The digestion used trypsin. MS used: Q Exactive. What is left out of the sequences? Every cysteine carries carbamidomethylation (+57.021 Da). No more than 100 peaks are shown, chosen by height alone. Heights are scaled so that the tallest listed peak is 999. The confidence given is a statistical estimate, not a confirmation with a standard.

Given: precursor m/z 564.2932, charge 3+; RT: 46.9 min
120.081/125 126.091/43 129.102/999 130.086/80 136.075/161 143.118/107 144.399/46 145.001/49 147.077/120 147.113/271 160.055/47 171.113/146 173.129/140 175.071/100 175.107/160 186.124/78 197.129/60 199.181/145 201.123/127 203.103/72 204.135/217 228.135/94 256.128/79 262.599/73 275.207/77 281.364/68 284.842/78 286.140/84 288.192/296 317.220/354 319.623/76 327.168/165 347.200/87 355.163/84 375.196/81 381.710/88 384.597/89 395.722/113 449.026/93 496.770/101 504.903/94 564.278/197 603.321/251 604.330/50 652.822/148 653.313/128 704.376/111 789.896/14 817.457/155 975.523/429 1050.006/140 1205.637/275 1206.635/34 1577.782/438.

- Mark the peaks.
  147.11: y1 +K | 275.21: y2 +K | 704.38: y5 +NEW | 817.46: y6 +I | 975.52: y8 +GT | 603.32: y10^2 +TE | 1577.78: y14 | 171.11: b2 +LG | 286.14: b3 +D | 129.10: y1-H2O | 130.09: y1-NH3 | 355.16: b4-H2O | 143.12: a2

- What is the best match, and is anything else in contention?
  LGDSITEGTINEWKK - 99%

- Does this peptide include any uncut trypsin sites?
  Number missed: 1, directly after K14.

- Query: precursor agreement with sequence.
  The theoretical value, m/z 564.2931, yields a relative error of +0.2 ppm.

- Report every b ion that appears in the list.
  b2 and b3.

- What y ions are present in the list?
  y1, y2, y5, y6, y8, y10 and y14.